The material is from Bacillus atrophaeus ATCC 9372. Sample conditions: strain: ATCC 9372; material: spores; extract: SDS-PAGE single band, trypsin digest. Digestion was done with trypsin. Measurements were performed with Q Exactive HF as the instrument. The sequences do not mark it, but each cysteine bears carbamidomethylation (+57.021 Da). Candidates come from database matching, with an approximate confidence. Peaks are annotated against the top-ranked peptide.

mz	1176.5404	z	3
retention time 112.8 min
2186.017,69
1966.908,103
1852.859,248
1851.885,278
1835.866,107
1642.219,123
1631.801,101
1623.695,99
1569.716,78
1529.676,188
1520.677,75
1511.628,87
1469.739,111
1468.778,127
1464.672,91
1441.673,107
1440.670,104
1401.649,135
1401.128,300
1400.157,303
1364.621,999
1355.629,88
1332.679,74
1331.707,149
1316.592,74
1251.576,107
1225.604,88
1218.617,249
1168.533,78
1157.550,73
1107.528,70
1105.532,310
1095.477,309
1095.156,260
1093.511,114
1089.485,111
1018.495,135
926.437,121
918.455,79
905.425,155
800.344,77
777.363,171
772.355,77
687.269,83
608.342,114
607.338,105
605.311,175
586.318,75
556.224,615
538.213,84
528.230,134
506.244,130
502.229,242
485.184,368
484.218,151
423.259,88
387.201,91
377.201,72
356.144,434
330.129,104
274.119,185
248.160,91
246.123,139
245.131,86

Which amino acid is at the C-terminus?
K = lysine.

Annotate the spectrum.
y2+ +TK 248.160, y3+ +E 377.201, y4+ +E 506.244, y5+ +V 605.311, y7+ +GD 777.363, y8+ +Q 905.425, y9+ +I 1018.495, y10+ +S 1105.532, y11+ +L 1218.617, y12+ +L 1331.707, y13+ +H 1468.778, y14+ +Y 1631.801, y16++ +GF 918.455, y20++ 1157.550, y22++ +ST 1251.576, y24++ +PE 1364.621, y25++ +A 1400.157, y26++ +E 1464.672, y29++ +PEE 1642.219, y29+++ 1095.156, b2+ +ML 245.131, b7+ 800.344, y24-H2O++ 1355.629, y27-NH3++ 1520.677, b10-H2O+ 1095.477, a7+ 772.355, internal EEA 330.129, internal PEE 356.144, internal PEEE 485.184, internal PEEEA 556.224

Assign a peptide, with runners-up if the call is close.
MLPEEEAPESTEGYEGFYHLLSIQGDVEETK
Probability correct: 0.99